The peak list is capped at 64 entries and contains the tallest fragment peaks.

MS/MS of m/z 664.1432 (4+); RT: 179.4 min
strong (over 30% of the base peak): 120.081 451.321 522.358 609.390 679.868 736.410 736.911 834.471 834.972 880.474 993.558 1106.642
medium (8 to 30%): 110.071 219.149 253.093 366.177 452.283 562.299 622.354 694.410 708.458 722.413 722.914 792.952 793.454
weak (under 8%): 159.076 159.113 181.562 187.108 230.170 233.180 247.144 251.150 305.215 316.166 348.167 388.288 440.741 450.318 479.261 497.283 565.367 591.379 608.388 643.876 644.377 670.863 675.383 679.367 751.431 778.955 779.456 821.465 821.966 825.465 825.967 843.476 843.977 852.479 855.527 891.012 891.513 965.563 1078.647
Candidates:
1. (+304.21)-FLEGELIHDLLTIFVSAK(+304.21) (prob. 99%)
Mods: a TMTpro tag on the N-terminus and a TMTpro tag on K18; Molecular formula: C113[13C]14H203N23[15N]4O33; Calculated mass: 2652.5388 Da; Error: +1.9 ppm; Matched intensity: 90%; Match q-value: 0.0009; Taxon: Homo sapiens; Neutral mass: 2652.544 Da; Stretches of unproven order: none
Peak identities: 451.321 y1, 522.358 y2, 609.390 y3, 708.458 y4, 855.527 y5, 452.283 b1, 565.367 b2, 694.410 b3, 751.431 b4, 880.474 b5, 993.558 b6, 1106.642 b7, 622.354 b8++, 679.868 b9++, 736.410 b10++, 792.952 b11++, 843.476 b12++, 591.379 y3-H2O, 670.863 b9-H2O++, 834.471 b12-H2O++, 891.012 b13-H2O++, 852.479 a5, 965.563 a6, 1078.647 a7, 159.076 internal SA, 159.113 internal VS-CO, 187.108 internal VS, 219.149 internal FV-CO, 247.144 internal FV, 251.150 internal IH, 253.093 internal HD, 366.177 internal IHD, 479.261 internal LIHD, 110.071 imm(H), 120.081 imm(F), 305.215 whole tag, 736.911 b10++ M+1, 793.454 b11++ M+1, 834.972 b12-H2O++ M+1, 843.977 b12++ M+1, 891.513 b13-H2O++ M+1

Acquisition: Organism: Homo sapiens. Recorded for this sample: strain: HEK293T; material: cell lysate; extract: DBIA-labelled cysteine peptides, streptavidin enrichment. The digestion used trypsin. Instrument = Orbitrap Eclipse; fragmentation = HCD.